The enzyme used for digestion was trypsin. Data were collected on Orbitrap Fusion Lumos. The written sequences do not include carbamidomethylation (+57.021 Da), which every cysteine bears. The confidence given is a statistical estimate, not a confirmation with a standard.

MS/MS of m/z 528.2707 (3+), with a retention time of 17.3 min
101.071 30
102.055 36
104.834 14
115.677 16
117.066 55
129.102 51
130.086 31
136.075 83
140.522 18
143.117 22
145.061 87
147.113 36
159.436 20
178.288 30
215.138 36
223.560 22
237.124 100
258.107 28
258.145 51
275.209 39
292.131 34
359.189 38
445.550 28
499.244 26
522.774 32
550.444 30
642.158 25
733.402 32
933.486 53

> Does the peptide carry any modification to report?
None to report.

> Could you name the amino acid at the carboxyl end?
K, that is, lysine.

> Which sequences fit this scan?
SGLTYQEALESEKK, firm, 99%

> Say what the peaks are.
145.06 b2, 136.08 imm. Y, 117.07 a2, 933.49 y8, 129.10 y1-H2O, 258.15 b3, 275.21 y2, 359.19 b4, 147.11 y1, 215.14 internal LT, 102.06 imm. E, 292.13 internal YQ, 733.40 y6, 130.09 y1-NH3, 101.07 imm. Q, 258.11 internal QE

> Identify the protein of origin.
Bromodomain adjacent to zinc finger domain protein 1A (baz1a.L, A0A1L8FAQ0), residues 60 to 73; number of other genes with the same peptide: 1.

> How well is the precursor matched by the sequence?
Against the calculated m/z of 528.2701, the error is +1.0 ppm.